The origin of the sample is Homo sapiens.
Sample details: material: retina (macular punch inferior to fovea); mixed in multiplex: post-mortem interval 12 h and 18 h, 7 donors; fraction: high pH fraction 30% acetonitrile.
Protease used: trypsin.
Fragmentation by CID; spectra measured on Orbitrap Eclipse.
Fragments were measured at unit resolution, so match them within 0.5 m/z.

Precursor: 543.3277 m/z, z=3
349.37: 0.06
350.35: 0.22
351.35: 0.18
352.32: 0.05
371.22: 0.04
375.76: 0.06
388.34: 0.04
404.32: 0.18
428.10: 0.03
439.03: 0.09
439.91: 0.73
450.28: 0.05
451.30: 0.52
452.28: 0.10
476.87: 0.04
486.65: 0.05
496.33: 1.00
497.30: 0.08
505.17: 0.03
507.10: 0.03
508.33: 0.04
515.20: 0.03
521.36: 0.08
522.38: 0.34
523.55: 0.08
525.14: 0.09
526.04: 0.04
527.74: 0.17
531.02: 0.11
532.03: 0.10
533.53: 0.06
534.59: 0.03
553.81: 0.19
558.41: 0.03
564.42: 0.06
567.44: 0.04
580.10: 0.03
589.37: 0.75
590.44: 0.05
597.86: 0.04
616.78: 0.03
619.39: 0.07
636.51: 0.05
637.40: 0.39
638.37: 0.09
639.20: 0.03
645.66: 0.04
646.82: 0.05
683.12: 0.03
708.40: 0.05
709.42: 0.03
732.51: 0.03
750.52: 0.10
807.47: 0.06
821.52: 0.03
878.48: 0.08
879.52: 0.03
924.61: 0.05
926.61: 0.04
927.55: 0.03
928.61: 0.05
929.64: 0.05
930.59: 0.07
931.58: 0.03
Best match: (+304.21)-GFAQVAIDAK(+304.21) (0.99)
Mods: a TMTpro tag on the N-terminus and a TMTpro tag on K10
Calculated monoisotopic mass: 1626.9590 Da
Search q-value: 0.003
Source protein: DGAT1/2-independent enzyme synthesizing storage lipids (TMEM68, Q96MH6)
Protein positions: 219-228
Order not fixed by the main ion series: G1-A3
Annotated peaks: {"451.30": "y1+", "522.38": "y2+", "637.40": "y3+", "750.52": "y4+", "821.52": "y5+", "525.14": "y7++", "708.40": "b4+", "807.47": "b5+", "404.32": "b5++", "878.48": "b6+", "439.91": "b6++", "496.33": "b7++", "553.81": "b8++", "589.37": "b9++", "619.39": "y3-H2O+", "732.51": "y4-H2O+", "452.28": "y1+ iso1", "523.55": "y2+ iso1", "638.37": "y3+ iso1", "879.52": "b6+ iso1"}